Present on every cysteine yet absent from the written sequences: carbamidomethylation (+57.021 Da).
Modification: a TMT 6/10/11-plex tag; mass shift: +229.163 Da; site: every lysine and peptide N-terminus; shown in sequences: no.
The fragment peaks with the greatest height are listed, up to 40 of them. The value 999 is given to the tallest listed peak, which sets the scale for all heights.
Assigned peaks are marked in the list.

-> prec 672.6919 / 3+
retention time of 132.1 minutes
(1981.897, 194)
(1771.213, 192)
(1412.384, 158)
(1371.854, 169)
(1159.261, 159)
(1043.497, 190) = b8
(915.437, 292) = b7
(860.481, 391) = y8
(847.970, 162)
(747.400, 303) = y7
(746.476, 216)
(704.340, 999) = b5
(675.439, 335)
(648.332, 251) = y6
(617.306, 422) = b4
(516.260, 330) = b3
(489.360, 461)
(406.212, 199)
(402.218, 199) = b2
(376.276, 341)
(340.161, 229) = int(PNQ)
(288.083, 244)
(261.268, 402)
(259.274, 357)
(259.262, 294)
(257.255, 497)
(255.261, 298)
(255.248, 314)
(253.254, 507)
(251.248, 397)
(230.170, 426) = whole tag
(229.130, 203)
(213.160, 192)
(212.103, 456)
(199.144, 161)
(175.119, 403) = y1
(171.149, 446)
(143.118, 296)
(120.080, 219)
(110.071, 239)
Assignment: GDNTSPNQLLVAVTSDR
Match confidence: 0.99
Alternatives: nothing close
Molecular formula: C81[13C]4H143N24[15N]O31; Error: +2.6 ppm; Matched intensity: 35%; Neutral mass: 2015.054 Da; Residues whose order the peaks leave open: G1-D2, P6-N7, A12-D16

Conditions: The sample was sourced from Mytilus galloprovincialis. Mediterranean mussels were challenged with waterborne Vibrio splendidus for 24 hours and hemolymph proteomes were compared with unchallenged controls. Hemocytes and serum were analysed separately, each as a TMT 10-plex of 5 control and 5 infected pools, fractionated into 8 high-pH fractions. Sample conditions: run type: fraction series; material: hemocytes; tmt mix: 5 control and 5 Vibrio splendidus infected pools; fraction: high pH fraction 4. The proteins had been digested by trypsin. The experiment used LTQ Orbitrap Elite as its mass spectrometer.